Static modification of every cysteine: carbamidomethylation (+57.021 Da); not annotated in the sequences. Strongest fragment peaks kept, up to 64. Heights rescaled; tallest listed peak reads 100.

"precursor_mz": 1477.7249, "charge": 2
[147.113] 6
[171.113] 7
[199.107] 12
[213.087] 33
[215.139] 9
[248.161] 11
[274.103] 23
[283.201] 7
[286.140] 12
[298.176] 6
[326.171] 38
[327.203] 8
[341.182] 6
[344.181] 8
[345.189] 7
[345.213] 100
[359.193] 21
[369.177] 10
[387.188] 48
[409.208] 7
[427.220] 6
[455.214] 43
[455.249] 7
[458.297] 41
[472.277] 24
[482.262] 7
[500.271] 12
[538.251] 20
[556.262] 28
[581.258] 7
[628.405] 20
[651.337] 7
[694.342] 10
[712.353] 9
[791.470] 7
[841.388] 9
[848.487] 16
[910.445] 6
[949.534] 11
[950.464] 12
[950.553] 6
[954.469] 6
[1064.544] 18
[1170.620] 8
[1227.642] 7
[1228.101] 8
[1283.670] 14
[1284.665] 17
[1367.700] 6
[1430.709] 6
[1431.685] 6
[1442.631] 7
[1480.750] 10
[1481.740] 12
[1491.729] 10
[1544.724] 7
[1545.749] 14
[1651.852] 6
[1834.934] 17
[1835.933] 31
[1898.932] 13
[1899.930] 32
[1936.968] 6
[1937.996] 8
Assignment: ITDGLPDLETPSGIN[Deamidated]M[Oxidation]GGGYTGYGILPTK
Probability correct: 50%
Lower-ranked matches: -
Fragment assignments: 147.11 y1 | 171.11 int(GL) | 199.11 int(TP) | 213.09 int(PD) | 215.14 b2 | 248.16 y2 | 274.10 int(TDG) | 286.14 int(DGL) | 326.17 int(LPD) | 327.20 y3-H2O | 344.18 int(LET) | 345.21 y3 | 359.19 a4 | 369.18 b4-H2O | 387.19 b4 | 455.21 int(PDLE) | 458.30 y4 | 472.28 a5 | 482.26 b5-H2O | 500.27 b5 | 556.26 int(PDLET) | 628.41 y6 | 694.34 b7-H2O | 712.35 b7 | 791.47 y7 | 848.49 y8 | 949.53 y9 | 950.46 y19++ | 954.47 b9 | 1228.10 y24++ | 1283.67 y13 | 1284.67 y13 M+1 | 1430.71 y14 | 1899.93 y19 | 1936.97 y20-CH4SO

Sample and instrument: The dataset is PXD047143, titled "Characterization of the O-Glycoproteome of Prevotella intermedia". Species of origin: Prevotella intermedia ATCC 25611 = DSM 20706. Cleavage enzyme: trypsin. Analysis was carried out on Orbitrap Fusion Lumos.